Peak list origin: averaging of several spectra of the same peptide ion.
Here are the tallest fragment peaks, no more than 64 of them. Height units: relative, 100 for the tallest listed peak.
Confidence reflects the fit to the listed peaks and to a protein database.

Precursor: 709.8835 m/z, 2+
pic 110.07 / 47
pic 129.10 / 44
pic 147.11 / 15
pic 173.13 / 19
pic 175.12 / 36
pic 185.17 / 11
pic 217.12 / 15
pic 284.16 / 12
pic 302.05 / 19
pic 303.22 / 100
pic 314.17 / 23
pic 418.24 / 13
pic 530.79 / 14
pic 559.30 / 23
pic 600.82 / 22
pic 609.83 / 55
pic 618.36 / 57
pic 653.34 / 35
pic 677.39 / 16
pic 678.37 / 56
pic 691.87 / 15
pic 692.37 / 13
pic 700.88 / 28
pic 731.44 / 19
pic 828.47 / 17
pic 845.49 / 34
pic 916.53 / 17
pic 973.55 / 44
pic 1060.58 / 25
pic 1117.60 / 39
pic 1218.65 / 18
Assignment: LSTGSGANISIDKR, probability 99%
PTMs: none
Chemical formula: C58H103N19O22
Explained intensity: 68%
Bond coverage: 12 of 13
Peak assignments: 173.13 is a2, 175.12 is y1, 284.16 is b3-H2O, 303.22 is y2, 418.24 is y3, 530.79 is y10(2+), 559.30 is y11(2+), 600.82 is y12-H2O(2+), 609.83 is y12(2+), 618.36 is y5, 653.34 is y13(2+), 700.88 is prec-H2O(2+), 731.44 is y6, 845.49 is y7, 916.53 is y8, 973.55 is y9, 1060.58 is y10, 1117.60 is y11, 1218.65 is y12

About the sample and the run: In terms of species, the sample is from Escherichia coli. Fragmentation technique: HCD.